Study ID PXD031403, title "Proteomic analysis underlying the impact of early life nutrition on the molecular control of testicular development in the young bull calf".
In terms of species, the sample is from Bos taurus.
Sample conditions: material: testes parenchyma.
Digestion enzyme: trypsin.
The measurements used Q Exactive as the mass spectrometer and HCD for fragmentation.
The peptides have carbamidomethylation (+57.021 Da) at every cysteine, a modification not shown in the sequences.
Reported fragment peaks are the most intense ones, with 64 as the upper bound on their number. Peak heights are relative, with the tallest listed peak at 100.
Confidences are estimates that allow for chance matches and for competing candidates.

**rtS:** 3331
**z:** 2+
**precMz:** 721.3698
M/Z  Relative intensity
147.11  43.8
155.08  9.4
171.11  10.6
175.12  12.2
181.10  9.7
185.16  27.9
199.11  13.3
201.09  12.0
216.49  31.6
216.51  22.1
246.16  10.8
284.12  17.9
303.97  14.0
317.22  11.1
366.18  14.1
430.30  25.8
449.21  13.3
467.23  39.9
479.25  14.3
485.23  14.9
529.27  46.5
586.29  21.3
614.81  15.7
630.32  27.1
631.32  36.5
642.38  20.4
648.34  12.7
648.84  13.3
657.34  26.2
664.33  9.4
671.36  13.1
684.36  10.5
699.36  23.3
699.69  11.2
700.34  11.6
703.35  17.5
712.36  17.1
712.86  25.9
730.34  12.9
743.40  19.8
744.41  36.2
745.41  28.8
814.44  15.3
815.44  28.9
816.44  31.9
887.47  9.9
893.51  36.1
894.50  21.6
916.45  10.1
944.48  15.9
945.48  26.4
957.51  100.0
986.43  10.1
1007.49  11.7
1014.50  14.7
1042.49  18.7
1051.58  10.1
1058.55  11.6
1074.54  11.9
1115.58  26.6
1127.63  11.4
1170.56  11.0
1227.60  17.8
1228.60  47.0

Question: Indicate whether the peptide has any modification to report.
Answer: Yes, record oxidation on M8.

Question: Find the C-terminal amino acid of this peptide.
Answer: K = lysine.

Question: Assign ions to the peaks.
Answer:
- 147.11: y1 +K
- 317.22: y3 +GL
- 430.30: y4 +L
- 642.38: y6 +PD
- 957.51: y9 +PM(ox)A
- 479.25: y9^2
- 1058.55: y10 +T
- 1115.58: y11 +G
- 657.34: y13^2 +PT
- 485.23: b6
- 893.51: y9-64
- 1051.58: y11-64
- 648.34: y13-18^2
- 648.84: y13-17^2
- 366.18: b5-18
- 467.23: b6-18
- 712.36: precursor-18^2
- 712.86: precursor-17^2
- 284.12: int APD

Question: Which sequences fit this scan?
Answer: {"AGPTGTPM(ox)APDLGLK": "99%"}
Looks chimeric with: LVGPEEALTPGEAR, charge 2, m/z 719.88; its peaks: y1 175.12, y2 246.16, y5 529.27, y6 630.32, y7 743.40, y8 814.44